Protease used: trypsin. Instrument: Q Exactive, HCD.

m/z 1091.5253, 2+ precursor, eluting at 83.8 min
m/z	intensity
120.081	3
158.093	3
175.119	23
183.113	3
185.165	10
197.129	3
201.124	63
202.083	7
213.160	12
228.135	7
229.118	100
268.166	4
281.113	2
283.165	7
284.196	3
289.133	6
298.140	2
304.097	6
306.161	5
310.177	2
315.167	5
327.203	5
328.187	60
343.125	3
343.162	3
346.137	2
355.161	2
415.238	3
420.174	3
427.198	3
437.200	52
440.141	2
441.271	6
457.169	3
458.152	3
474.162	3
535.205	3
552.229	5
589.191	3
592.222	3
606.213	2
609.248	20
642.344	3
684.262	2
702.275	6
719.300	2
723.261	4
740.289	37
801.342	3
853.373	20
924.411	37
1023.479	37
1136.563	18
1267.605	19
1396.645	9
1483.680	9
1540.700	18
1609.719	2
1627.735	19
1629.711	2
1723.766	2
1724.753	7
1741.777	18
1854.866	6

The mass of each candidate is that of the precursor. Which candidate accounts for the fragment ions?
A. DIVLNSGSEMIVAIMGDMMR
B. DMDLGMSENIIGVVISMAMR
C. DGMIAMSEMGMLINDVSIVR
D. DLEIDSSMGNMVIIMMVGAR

It's A: DIVLNSGSEMIVAIMGDMMR.

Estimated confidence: near certain, 99%
Identified fragments: y1 (175.119) | y2 (306.161) | y3 (437.200) | y4 (552.229) | y5 (609.248) | y6 (740.289) | y7 (853.373) | y8 (924.411) | y9 (1023.479) | y10 (1136.563) | y11 (1267.605) | y12 (1396.645) | y13 (1483.680) | y14 (1540.700) | y15 (1627.735) | y16 (1741.777) | y17 (1854.866) | b2 (229.118) | b3 (328.187) | b4 (441.271) | b6 (642.344) | y1-NH3 (158.093) | y2-NH3 (289.133) | y3-NH3 (420.174) | y4-NH3 (535.205) | y5-NH3 (592.222) | y6-NH3 (723.261) | y15-H2O (1609.719) | y16-H2O (1723.766) | y16-NH3 (1724.753) | b3-H2O (310.177) | a2 (201.124) | int. IV-CO (185.165) | int. NS (202.083) | int. IV (213.160) | int. LN (228.135) | int. IVA (284.196) | int. MGD (304.097) | int. LNS (315.167) | int. VLN (327.203) | int. NSGS (346.137) | int. MIVA (415.238)